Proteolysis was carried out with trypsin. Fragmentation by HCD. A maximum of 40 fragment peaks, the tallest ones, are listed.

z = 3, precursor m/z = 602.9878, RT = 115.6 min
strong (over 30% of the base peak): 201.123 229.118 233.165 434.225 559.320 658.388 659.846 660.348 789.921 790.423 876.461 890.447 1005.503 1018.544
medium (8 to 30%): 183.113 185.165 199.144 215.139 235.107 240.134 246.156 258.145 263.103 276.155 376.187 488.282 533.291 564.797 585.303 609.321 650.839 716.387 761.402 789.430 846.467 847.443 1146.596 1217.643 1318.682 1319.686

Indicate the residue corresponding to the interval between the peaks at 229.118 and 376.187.
Spacing 147.069 -> phenylalanine (F), residue mass 147.068.

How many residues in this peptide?
16 amino acid residues.

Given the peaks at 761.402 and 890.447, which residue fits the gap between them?
The observed gap, 129.045, agrees with the residue mass of glutamate (E), 129.043.

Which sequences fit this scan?
LDFLTAQKEDLVSAEK
Estimated confidence: 0.99
Other candidates: none close

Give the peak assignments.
[(201.12, "a2"), (229.12, "b2"), (660.35, "y12^2 13C"), (890.45, "y8"), (434.23, "y4"), (659.85, "y12^2"), (1018.54, "y9"), (790.42, "y14^2 13C"), (789.92, "y14^2"), (1319.69, "y12 13C"), (716.39, "y13^2"), (847.44, "y15^2"), (376.19, "b3"), (1318.68, "y12"), (276.16, "y2"), (761.40, "y7"), (533.29, "y5"), (215.14, "LT internal"), (258.15, "y2-H2O"), (609.32, "y11^2"), (1217.64, "y11"), (1146.60, "y10"), (564.80, "y10-H2O^2"), (263.10, "DF internal"), (235.11, "DF-CO internal"), (650.84, "y12-H2O^2")]
Looks chimeric with: SLESMVALEAR (2+, m/z 603.31): y2 246.16, y4 488.28, y5 559.32, y6 658.39, y7 789.43, y8 876.46, y9 1005.50